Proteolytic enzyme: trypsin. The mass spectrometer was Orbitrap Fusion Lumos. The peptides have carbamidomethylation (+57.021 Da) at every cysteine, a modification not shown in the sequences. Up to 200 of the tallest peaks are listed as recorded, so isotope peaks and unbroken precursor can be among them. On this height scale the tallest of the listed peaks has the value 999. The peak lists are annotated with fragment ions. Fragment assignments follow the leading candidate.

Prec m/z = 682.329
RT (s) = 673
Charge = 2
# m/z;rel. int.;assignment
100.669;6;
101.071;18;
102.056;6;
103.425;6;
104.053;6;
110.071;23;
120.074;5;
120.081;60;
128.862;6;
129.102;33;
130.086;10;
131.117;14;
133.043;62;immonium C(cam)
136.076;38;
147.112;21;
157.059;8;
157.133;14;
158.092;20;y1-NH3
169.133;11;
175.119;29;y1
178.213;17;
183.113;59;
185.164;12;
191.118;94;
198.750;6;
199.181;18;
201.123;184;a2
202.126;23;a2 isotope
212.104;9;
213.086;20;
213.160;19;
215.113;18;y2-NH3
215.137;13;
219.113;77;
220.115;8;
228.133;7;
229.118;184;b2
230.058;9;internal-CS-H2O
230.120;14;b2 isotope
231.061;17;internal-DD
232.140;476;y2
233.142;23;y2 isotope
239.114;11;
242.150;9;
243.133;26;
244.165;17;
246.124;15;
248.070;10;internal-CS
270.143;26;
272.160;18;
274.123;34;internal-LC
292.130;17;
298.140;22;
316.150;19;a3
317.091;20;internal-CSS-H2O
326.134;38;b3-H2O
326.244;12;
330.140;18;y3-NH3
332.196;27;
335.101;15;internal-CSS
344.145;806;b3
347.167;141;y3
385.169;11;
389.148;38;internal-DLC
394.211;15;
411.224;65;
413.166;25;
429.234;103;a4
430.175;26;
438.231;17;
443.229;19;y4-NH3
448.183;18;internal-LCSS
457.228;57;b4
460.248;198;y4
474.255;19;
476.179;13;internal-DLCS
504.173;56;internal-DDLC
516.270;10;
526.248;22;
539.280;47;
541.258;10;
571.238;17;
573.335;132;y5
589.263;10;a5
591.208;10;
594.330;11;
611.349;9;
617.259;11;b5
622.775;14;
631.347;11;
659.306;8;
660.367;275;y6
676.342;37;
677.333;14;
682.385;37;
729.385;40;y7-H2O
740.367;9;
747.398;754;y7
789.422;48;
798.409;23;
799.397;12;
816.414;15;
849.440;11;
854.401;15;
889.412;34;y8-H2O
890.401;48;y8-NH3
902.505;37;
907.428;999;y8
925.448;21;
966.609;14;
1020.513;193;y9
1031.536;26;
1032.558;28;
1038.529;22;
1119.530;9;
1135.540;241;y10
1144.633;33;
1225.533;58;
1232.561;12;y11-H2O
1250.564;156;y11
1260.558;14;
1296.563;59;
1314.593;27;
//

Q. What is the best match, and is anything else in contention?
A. LDDLCSSIIDGR (99%)

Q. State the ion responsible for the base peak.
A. The peak at m/z 907.428 comes from y8, that is, the last 8 residues (CSSIIDGR), charge 1+.